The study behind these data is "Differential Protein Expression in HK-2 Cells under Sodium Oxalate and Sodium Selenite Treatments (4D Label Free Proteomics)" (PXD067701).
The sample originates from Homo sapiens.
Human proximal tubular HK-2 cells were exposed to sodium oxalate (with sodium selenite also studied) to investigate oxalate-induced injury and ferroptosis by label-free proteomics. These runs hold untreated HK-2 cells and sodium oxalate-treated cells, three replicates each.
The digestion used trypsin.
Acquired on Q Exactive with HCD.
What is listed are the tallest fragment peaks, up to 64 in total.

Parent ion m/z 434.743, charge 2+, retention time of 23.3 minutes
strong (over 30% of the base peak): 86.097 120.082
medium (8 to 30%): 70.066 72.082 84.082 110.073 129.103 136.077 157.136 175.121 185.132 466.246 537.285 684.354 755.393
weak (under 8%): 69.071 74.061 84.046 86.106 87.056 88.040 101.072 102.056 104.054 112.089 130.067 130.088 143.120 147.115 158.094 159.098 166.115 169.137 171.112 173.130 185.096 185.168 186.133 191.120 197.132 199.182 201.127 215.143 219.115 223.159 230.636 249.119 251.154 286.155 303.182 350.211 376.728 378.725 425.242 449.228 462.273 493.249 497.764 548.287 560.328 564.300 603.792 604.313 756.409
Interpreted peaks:
175.121: y1
303.182: y2
466.246: y3
537.285: y4
684.354: y5
755.393: y6
185.132: b2
158.094: y1-17
286.155: y2-17
157.136: a2
191.120: internal AF-28
219.115: internal AF
84.046: imm. Q-17
86.097: imm. L/I
101.072: imm. Q
112.089: imm. R-17
120.082: imm. F
136.077: imm. Y
186.133: b2 13C
Potential peptides:
1. IAFAYQR, very high
Mods: none | Elemental formula: C41H61N11O10 | Calculated monoisotopic mass: 867.4603 Da | Intensity explained: 61% | Protein match: Annexin A2 (ANXA2, P07355) | Location: 71-77 | Cleavage: one end was not made by the enzyme